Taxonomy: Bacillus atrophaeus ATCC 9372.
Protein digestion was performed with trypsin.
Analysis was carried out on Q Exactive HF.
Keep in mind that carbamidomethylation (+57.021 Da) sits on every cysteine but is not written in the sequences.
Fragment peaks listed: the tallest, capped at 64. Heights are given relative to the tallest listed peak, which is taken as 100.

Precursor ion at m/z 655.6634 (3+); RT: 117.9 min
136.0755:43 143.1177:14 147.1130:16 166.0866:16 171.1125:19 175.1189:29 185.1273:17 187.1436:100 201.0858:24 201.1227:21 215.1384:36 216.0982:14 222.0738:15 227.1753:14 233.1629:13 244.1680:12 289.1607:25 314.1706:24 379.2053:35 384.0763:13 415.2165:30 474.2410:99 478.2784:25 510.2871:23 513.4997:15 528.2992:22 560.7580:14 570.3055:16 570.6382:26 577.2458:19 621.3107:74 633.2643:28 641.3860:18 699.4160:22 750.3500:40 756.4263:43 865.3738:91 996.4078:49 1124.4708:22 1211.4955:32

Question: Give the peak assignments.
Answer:
175.1189 y1
185.1273 internal AL
187.1436 a2
201.0858 internal EA
201.1227 internal LS
215.1384 b2
216.0982 internal SGA
227.1753 internal LI
289.1607 y2
314.1706 internal IEA
415.2165 b4
474.2410 y4
510.2871 b5-H2O
528.2992 b5
621.3107 y5
641.3860 b6
750.3500 y6
865.3738 y7
996.4078 y8
1124.4708 y10
1211.4955 y11

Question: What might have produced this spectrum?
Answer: TIEALILSGAMDEFGQNR (near certain, 99%)

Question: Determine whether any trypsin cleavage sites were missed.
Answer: Zero missed sites.

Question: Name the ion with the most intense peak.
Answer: The annotation at m/z 187.1436 is a2, which stands for the first 2 residues (TI), charge 1+, minus CO.